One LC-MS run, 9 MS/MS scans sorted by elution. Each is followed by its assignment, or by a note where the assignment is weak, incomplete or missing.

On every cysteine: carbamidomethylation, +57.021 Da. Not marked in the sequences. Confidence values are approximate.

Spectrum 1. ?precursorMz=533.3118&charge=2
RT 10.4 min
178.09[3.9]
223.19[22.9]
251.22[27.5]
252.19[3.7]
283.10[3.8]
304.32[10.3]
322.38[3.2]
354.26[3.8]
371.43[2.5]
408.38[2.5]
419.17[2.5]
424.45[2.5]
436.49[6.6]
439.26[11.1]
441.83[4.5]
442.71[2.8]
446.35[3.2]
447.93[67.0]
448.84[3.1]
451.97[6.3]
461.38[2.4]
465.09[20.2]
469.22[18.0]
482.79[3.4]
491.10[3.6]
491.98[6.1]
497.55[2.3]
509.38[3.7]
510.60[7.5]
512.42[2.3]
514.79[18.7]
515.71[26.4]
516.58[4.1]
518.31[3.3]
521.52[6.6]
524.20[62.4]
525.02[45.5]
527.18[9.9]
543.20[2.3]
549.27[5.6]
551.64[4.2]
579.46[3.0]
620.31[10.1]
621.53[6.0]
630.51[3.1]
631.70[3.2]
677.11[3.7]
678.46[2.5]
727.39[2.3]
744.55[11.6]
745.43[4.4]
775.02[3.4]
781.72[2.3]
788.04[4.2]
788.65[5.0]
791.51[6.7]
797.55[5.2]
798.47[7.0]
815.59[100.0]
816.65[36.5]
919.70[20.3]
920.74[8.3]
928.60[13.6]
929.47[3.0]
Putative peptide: HIANIAGNKK, probability 0.99
Monoisotopic mass: 1064.6091 Da
Precursor error: -0.0 ppm
Bond coverage: 7 of 9
Stretches of unproven order: I5-A6, G7-N8
Fragment assignments:
446.35 → y4
630.51 → y6 +IA
744.55 → y7 +N
815.59 → y8 +A
928.60 → y9 +I
465.09 → y9(2+)
251.22 → b2 +HI
322.38 → b3 +A
620.31 → b6 +NIA
791.51 → b8 +GN
919.70 → b9 +K
371.43 → y3-H2O
797.55 → y8-H2O
304.32 → b3-H2O
223.19 → a2
524.20 → p-H2O(2+)
745.43 → y7 13C
816.65 → y8 13C
920.74 → b9 13C
929.47 → y9 13C

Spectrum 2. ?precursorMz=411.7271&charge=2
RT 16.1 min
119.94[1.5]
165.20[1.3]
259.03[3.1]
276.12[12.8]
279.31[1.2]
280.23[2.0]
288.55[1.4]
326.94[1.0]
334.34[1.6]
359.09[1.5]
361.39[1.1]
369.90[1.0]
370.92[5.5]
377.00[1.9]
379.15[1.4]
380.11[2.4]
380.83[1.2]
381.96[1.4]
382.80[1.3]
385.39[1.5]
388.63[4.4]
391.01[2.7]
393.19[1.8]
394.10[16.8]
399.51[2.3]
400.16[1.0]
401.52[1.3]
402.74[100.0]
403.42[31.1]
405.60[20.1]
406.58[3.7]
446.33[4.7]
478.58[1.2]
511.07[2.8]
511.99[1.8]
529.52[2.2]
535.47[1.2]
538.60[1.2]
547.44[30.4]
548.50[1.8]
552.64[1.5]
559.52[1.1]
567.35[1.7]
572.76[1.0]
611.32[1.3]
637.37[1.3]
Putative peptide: FQTSAIR, probability 0.90
Monoisotopic mass: 821.4396 Da
Precursor error: +0.1 ppm
Bond coverage: 1 of 6
Stretches of unproven order: F1-Q2, T3-R7
Fragment assignments:
547.44 → y5
276.12 → b2 +FQ
259.03 → b2-NH3
402.74 → p-H2O(2+)
548.50 → y5 13C

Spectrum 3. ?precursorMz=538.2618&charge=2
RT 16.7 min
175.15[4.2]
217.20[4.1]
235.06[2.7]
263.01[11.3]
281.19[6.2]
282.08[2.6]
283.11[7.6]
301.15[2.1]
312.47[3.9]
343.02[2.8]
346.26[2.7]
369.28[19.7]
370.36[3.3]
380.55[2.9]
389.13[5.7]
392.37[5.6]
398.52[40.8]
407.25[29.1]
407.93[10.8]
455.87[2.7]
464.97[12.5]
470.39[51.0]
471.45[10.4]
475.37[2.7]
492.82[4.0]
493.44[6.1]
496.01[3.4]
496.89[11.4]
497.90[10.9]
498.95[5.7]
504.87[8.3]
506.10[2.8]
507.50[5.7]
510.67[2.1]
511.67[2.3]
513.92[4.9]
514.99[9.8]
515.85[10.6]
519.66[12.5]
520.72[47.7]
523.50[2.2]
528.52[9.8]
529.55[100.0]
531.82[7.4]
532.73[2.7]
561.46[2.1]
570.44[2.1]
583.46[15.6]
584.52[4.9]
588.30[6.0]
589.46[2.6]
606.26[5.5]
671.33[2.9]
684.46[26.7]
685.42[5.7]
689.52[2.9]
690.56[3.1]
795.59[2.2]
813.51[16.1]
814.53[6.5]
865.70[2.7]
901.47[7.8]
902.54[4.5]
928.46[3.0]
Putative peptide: FDETLTGHR, probability 0.99
Monoisotopic mass: 1074.5094 Da
Precursor error: -0.3 ppm
Bond coverage: 7 of 8
Stretches of unproven order: G7-H8
Fragment assignments:
175.15 → y1 +R
369.28 → y3 +GH
470.39 → y4 +T
583.46 → y5 +L
684.46 → y6 +T
813.51 → y7 +E
407.25 → y7(2+)
928.46 → y8 +D
464.97 → y8(2+)
606.26 → b5
901.47 → b8 +TGH
398.52 → y7-H2O(2+)
588.30 → b5-H2O
529.55 → p-H2O(2+)
370.36 → y3 13C
471.45 → y4 13C
584.52 → y5 13C
589.46 → b5-H2O 13C
685.42 → y6 13C
814.53 → y7 13C
902.54 → b8 13C

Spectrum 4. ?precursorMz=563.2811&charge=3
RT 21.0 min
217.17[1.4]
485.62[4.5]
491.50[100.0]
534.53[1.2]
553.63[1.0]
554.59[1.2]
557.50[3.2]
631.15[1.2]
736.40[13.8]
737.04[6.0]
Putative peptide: TDPNSEKPGEVYVPR, probability 0.60
Fragment assignments:
736.40 → y13(2+)
491.50 → y13(3+)
217.17 → b2 +TD
557.50 → p-H2O(3+)

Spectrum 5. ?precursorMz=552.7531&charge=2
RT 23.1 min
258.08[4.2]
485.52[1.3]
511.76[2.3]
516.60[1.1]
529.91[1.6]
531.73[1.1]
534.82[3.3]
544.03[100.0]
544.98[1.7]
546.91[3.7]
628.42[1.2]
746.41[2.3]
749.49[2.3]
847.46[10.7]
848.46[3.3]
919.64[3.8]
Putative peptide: AWTYSEYGK, probability 0.90
Monoisotopic mass: 1103.4924 Da
Precursor error: -0.7 ppm
Bond coverage: 2 of 8
Stretches of unproven order: A1-W2, Y4-K9
Fragment assignments:
746.41 → y6
847.46 → y7 +T
258.08 → b2 +AW
544.03 → p-H2O(2+)
848.46 → y7 13C

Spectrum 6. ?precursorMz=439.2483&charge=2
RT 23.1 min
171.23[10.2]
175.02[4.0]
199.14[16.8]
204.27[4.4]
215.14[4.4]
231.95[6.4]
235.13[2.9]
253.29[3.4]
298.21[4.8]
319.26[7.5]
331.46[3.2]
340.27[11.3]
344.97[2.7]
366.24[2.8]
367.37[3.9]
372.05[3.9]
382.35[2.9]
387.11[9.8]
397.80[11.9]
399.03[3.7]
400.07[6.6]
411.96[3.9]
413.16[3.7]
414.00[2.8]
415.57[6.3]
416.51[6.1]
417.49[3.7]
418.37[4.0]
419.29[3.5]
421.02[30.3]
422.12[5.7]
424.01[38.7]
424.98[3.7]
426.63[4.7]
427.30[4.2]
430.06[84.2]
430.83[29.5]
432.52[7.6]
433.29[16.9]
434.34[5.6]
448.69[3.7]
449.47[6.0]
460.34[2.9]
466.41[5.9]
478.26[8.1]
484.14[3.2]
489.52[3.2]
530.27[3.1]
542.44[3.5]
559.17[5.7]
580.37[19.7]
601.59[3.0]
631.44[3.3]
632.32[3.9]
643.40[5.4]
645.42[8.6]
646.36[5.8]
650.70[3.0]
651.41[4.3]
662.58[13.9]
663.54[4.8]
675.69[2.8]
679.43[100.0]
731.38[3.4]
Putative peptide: VVVNFSGR, probability 0.99
Monoisotopic mass: 876.4818 Da
Precursor error: +0.3 ppm
Bond coverage: 3 of 7
Stretches of unproven order: N4-F5, S6-R8
Fragment assignments:
319.26 → y3 +SGR
580.37 → y5 +NF
679.43 → y6 +V
340.27 → y6(2+)
199.14 → b2 +VV
298.21 → b3 +V
542.44 → b5-NH3
171.23 → a2
430.06 → p-H2O(2+)

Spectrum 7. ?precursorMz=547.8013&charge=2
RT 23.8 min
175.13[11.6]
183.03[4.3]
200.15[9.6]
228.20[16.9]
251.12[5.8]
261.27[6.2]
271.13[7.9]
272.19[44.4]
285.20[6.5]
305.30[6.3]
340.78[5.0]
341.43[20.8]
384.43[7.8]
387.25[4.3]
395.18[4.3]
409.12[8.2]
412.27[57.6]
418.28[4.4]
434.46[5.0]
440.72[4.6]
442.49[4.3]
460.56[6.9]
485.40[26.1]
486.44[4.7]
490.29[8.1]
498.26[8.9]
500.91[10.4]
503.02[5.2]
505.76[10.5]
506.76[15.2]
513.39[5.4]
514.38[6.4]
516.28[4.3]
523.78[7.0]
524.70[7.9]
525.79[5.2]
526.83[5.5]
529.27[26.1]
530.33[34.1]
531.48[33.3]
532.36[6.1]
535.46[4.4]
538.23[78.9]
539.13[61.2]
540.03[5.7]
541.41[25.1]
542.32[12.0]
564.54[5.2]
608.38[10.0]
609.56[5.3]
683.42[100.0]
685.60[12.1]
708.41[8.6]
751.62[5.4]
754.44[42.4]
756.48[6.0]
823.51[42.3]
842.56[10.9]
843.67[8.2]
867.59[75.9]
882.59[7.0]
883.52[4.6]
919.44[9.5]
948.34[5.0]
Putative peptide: NILAPGAADPR, probability 0.99
Monoisotopic mass: 1093.5880 Da
Precursor error: +0.0 ppm
Bond coverage: 7 of 10
Stretches of unproven order: N1-I2, P5-G6
Fragment assignments:
175.13 → y1 +R
272.19 → y2 +P
387.25 → y3 +D
529.27 → y5 +AA
683.42 → y7 +PG
754.44 → y8 +A
867.59 → y9 +L
434.46 → y9(2+)
228.20 → b2 +NI
341.43 → b3 +L
412.27 → b4 +A
708.41 → b8
823.51 → b9 +D
200.15 → a2

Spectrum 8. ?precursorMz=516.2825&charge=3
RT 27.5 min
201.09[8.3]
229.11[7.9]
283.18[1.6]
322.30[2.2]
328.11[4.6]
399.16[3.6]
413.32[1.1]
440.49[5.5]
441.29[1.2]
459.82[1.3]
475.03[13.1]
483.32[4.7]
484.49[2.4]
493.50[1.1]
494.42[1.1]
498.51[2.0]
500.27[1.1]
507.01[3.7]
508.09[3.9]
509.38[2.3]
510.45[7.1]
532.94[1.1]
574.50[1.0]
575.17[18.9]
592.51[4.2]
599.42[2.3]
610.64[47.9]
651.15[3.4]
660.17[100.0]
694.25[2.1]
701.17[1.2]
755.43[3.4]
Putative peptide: DIVALSGGHTIGAAHK, probability 0.90
Monoisotopic mass: 1545.8263 Da
Precursor error: -0.4 ppm
Bond coverage: 5 of 15
Stretches of unproven order: D1-I2, L5-S6, G7-I11, G12-K16
Fragment assignments:
483.32 → y5
475.03 → y10(2+)
575.17 → y12(2+) +LS
610.64 → y13(2+) +A
660.17 → y14(2+) +V
229.11 → b2 +DI
328.11 → b3 +V
399.16 → b4 +A
599.42 → b6 +LS
509.38 → y11-H2O(2+)
201.09 → a2

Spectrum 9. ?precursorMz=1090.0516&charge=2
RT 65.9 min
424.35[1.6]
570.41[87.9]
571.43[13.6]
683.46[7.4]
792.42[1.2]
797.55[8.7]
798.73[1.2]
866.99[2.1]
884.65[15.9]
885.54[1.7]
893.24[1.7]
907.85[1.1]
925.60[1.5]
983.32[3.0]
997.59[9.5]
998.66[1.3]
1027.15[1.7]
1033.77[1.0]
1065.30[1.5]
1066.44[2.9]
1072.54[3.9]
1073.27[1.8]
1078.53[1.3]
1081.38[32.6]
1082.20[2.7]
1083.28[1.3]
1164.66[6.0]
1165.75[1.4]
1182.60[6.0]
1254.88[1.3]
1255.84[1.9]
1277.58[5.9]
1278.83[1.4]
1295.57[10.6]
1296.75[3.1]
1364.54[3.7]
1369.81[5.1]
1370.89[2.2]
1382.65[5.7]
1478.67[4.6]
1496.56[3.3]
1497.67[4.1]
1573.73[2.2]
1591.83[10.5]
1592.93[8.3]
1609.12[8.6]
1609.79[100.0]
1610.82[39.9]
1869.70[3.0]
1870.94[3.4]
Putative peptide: DTFVFSIDGTVLSNIPYYK, probability 0.99
Monoisotopic mass: 2178.0885 Da
Precursor error: +0.1 ppm
Bond coverage: 6 of 18
Stretches of unproven order: D1-I7, D8-V11, P16-K19
Fragment assignments:
570.41 → y4
683.46 → y5 +I
797.55 → y6 +N
884.65 → y7 +S
997.59 → y8 +L
1369.81 → y12
1182.60 → b11
1295.57 → b12 +L
1382.65 → b13 +S
1496.56 → b14 +N
1609.79 → b15 +I
792.42 → b7-H2O
1066.44 → b10-NH3
1164.66 → b11-H2O
1277.58 → b12-H2O
1364.54 → b13-H2O
1478.67 → b14-H2O
1591.83 → b15-H2O
1081.38 → p-H2O(2+)
571.43 → y4 13C
798.73 → y6 13C
885.54 → y7 13C
998.66 → y8 13C
1165.75 → b11-H2O 13C
1296.75 → b12 13C
1370.89 → y12 13C
1610.82 → b15 13C

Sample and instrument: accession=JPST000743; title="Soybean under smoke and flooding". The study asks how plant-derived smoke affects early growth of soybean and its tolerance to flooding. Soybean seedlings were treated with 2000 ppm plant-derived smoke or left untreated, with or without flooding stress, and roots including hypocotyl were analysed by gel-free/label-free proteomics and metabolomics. Conditions of this sample: organism: Glycine max. Enzyme: trypsin. Mass spectrometer: LTQ Orbitrap. Fragment tolerance: 0.5 m/z.